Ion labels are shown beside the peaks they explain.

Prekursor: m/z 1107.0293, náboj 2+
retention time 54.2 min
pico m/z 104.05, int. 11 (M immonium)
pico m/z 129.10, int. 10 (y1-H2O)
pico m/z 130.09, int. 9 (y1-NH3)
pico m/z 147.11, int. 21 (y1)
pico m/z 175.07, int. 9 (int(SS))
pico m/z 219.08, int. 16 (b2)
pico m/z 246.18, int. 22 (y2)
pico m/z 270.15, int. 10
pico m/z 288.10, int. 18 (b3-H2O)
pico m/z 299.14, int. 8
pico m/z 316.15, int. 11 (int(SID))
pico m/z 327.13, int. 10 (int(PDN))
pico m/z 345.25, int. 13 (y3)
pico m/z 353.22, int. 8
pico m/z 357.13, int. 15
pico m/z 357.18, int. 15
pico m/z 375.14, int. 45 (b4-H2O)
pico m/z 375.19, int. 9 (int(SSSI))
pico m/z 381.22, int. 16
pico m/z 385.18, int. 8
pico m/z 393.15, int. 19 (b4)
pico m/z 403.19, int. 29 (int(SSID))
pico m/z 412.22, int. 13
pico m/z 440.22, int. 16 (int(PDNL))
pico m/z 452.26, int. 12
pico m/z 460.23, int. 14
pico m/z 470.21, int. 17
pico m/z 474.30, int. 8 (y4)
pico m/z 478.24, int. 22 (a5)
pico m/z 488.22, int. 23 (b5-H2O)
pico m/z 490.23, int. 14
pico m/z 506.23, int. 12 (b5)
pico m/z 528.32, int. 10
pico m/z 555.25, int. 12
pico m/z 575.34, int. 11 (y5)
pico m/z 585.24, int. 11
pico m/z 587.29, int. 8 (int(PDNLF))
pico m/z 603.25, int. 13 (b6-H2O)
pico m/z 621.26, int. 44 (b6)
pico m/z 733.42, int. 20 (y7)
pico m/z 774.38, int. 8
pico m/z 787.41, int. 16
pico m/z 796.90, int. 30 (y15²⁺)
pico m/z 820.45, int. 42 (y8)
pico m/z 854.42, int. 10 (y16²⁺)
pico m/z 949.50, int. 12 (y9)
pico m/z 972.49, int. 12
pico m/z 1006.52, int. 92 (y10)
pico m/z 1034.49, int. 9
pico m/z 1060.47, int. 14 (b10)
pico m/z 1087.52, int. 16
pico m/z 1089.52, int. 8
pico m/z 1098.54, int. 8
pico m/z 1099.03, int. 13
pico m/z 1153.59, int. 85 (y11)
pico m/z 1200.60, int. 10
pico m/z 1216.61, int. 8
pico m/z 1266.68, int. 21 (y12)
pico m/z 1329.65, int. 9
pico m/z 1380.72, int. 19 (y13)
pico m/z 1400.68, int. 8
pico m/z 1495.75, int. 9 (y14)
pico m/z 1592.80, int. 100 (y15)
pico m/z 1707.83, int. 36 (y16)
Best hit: MSSSIDPDNLFGESGTTEVVK - 99%
Formula: C93H149N23O37S | Precursor error: +10.6 ppm | Share of listed intensity explained: 74% | Backbone bonds with an ion: 17 of 20 | From protein: Asp23/Gls24 family envelope stress response protein (KII88_09485, A0AB35G261) | Residues: 134-154 | Organism: Leuconostoc gelidum | Order not fixed by the main ion series: M1-S2, G15-T16

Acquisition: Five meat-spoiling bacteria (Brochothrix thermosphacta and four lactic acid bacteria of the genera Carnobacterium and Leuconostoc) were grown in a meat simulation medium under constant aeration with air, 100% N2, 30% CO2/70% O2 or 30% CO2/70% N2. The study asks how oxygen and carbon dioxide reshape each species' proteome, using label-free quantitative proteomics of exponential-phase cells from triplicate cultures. Recorded for this sample: material: bacterial cells; medium: meat simulation medium; time: exponential growth phase. Peptides were produced with trypsin as the protease. The fragmentation method was HCD, and the measurements were made on Q Exactive HF-X.